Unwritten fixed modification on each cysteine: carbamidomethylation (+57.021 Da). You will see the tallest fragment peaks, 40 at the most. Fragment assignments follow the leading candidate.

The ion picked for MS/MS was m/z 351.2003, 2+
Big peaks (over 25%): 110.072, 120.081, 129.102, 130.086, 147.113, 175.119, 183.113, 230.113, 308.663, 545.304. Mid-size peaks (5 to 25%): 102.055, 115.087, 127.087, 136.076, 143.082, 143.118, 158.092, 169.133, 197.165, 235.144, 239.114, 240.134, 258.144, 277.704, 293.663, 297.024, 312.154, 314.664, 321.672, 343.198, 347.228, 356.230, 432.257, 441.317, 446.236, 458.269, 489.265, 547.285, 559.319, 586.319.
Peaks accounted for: 115.087 a2, 143.082 b2, 158.092 y1-NH3, 175.119 y1, 343.198 b4, 446.236 y4, 559.319 y5
Matches:
#1 AALSSPR	80%
#2 AALAAER	10%
The fragments do not clearly separate these candidates.

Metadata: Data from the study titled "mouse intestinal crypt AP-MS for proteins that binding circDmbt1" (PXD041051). The sample comes from Mus musculus. Conditions of this sample: material: intestinal crypt protein extract; treatment: circDmbt1 RNA probe pull-down; extract: biotin RNA probe pull-down eluate. Digestion: trypsin. Acquisition: HCD on Q Exactive.